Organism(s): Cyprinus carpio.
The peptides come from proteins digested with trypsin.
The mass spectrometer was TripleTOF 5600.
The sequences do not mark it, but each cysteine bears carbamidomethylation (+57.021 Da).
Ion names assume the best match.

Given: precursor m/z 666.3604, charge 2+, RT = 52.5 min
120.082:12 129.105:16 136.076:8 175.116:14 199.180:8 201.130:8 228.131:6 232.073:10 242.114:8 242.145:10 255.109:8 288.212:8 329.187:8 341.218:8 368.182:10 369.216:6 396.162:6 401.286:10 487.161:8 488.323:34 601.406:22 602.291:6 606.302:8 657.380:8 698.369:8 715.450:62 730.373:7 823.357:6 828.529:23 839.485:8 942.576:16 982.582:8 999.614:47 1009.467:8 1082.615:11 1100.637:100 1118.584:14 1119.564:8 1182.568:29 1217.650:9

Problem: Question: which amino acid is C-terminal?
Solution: The residue is arginine (R).

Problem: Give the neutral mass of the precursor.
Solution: 1330.706 Da, found by subtracting 1.00728 from the m/z and multiplying the difference by 2.

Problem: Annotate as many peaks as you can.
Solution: 175.116 y1 +R, 401.286 y3 +LL, 488.323 y4 +S, 601.406 y5 +L, 715.450 y6 +N, 828.529 y7 +L, 942.576 y8 +N, 999.614 y9 +G, 1100.637 y10 +T, 232.073 b2 +AC, 982.582 y9-NH3, 1082.615 y10-H2O, 487.161 b5-NH3, 341.218 LNL internal

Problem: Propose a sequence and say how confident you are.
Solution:
1. ACTGNLNLSLLR [99%]

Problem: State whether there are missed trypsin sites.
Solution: No missed cleavages.

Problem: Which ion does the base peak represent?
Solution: It is y10 at m/z 1100.637: the last 10 residues (TGNLNLSLLR), charge 1+.

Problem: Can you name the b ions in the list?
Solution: b2.